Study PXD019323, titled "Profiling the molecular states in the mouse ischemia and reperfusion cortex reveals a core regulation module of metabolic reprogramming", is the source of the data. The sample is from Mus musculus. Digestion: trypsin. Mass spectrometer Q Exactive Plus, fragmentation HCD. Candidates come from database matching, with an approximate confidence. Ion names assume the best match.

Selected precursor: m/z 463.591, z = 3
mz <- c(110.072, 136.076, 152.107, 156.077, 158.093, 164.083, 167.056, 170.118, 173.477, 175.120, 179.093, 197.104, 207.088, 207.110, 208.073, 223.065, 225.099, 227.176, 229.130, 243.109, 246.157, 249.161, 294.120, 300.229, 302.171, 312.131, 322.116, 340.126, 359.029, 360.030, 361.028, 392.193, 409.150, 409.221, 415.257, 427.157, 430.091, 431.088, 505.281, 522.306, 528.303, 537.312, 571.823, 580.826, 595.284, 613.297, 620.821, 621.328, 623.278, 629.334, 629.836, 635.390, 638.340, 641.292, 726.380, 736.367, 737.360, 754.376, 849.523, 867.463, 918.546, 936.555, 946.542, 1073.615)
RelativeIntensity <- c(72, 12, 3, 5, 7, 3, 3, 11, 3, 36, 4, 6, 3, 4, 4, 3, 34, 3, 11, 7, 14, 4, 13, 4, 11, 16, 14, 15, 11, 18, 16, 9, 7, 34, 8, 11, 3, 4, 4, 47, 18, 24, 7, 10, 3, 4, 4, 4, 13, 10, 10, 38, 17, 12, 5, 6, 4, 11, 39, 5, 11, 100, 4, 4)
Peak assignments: y1 = 175.120, y2 = 246.157, y3 = 409.221, y4 = 522.306, y5 = 635.390, y6 = 849.523, y7 = 936.555, y8 = 1073.615, y8 2+ = 537.312, y9 2+ = 580.826, y10 2+ = 638.340, b6 = 754.376, b7 = 867.463, y1-NH3 = 158.093, y2-NH3 = 229.130, y3-NH3 = 392.193, y4-NH3 = 505.281, y7-H2O = 918.546, y8-H2O 2+ = 528.303, y9-H2O 2+ = 571.823, y10-H2O 2+ = 629.334, b6-H2O = 736.367, a6 = 726.380, int. SH-CO = 197.104, int. SH-H2O = 207.088, int. SH = 225.099, int. IL = 227.176, int. SHS-H2O = 294.120, int. SK[hydroxyisobutyryl] = 302.171, int. SHS = 312.131, int. DSH-H2O = 322.116, int. DSH = 340.126, int. SK[hydroxyisobutyryl]I = 415.257, int. DSHS = 427.157, immonium H = 110.072, immonium Y = 136.076, y10-H2O 2+ M+1 = 629.836
Possible sequences:
- IDSHSK[hydroxyisobutyryl]ILYAR (90%)
Modifications: hydroxyisobutyrylation on K6 | Elemental formula: C62H101N17O19 | Intensity explained: 81% | Neutral mass: 1387.751 Da